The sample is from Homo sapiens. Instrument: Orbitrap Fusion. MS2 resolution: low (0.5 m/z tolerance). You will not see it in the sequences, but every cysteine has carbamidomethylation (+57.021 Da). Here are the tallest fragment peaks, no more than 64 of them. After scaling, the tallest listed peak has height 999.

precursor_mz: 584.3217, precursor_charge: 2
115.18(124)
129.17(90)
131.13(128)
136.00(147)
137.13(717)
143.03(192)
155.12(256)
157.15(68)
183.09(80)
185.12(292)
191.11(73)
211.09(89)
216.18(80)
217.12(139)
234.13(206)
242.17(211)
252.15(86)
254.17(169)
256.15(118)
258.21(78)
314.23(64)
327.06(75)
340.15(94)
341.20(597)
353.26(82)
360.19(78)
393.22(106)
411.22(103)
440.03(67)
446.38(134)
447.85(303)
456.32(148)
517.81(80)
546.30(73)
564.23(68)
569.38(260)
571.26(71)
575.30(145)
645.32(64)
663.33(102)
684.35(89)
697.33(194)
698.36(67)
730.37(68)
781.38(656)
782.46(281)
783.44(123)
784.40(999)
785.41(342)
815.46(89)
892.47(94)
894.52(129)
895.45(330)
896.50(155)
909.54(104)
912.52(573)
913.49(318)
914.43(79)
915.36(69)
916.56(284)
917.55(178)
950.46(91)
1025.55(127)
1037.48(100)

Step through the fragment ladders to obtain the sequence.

Precursor at m/z 584.3217 and 2+, hence neutral mass 1166.629 Da.

The y ladder begins at 19.018 (water plus a proton) and is read from the C-terminus:
y 185.12: +166.10 = residues left unassigned
y 341.20: +156.08 = possibly R, or G + V
y 456.32: +115.12 = D
y 569.38: +113.06 = L/I
y 697.33: +127.95 = K/Q
y 784.40: +87.07 = S
y 912.52: +128.12 = K/Q
y 1025.55: +113.03 = L/I
Remainder from the last y ion to MH+: 142.09 = possibly A + A

In the b series, reading runs from the N-terminus and begins at a proton (1.007):
b2 143.03: +142.02 = possibly A + A
b3 256.15: +113.12 = L/I

Sequence with mass gaps: (142.02 Da)L(K/Q)S(K/Q)LD(156.08 Da)(166.10 Da). Leu and Ile weigh the same, so both are written L.

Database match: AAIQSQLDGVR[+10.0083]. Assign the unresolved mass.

The gap of 142.02 is AA, calculated 142.074.
The gap of 156.08 is GV, calculated 156.090.
The gap of 166.10 is R[+10.0083], calculated 166.109.
The whole peptide comes to 1166.628 Da, against 1166.629 measured.

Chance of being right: 99%
Annotation: {"115.18": "a2", "143.03": "b2", "185.12": "y1", "256.15": "b3", "341.20": "y3", "447.85": "y8-H2O++", "456.32": "y4", "569.38": "y5", "571.26": "a6", "575.30": "precursor-H2O++", "684.35": "a7", "697.33": "y6", "698.36": "y6 isotope", "784.40": "y7", "785.41": "y7 isotope", "895.45": "y8-NH3", "896.50": "y8-NH3 isotope", "912.52": "y8", "913.49": "y8 isotope", "1025.55": "y9"}